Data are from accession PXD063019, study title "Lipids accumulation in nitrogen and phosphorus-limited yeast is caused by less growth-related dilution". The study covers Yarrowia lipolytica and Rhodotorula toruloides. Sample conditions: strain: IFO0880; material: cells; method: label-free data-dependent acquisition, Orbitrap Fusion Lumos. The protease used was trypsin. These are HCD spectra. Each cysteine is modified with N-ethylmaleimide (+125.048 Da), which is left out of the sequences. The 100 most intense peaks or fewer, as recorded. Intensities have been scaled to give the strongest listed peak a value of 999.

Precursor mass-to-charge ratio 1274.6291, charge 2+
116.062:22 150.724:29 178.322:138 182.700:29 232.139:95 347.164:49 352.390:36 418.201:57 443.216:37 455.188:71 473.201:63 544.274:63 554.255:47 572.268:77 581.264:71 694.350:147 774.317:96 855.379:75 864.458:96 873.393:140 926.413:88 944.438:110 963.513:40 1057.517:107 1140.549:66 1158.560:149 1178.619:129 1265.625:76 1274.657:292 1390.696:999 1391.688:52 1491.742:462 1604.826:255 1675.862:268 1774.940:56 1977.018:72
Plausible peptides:
1) SGAAEGVSDVALTPDGSAVAVLYADGR | firm
PTMs: none | Elemental formula: C108H174N30O41 | Share of listed intensity explained: 87% | Bonds covered: 15 of 26 | Measured neutral mass: 2547.244 Da
Peak identities: 1390.696 = y14, 1491.742 = y15, 1675.862 = y17, 1604.826 = y16, 1158.560 = b13, 694.350 = y6, 873.393 = b10, 1178.619 = y12, 944.438 = b11, 1057.517 = b12, 774.317 = b9, 864.458 = y8, 232.139 = y2, 926.413 = b11-H2O, 572.268 = b7, 1265.625 = parent-H2O++, 855.379 = b10-H2O, 1977.018 = y20, 581.264 = y5, 455.188 = b6-H2O, 1140.549 = b13-H2O, 544.274 = a7, 473.201 = b6, 418.201 = y4, 1774.940 = y18, 1391.688 = y14 iso1, 347.164 = y3, 554.255 = b7-H2O, 963.513 = y9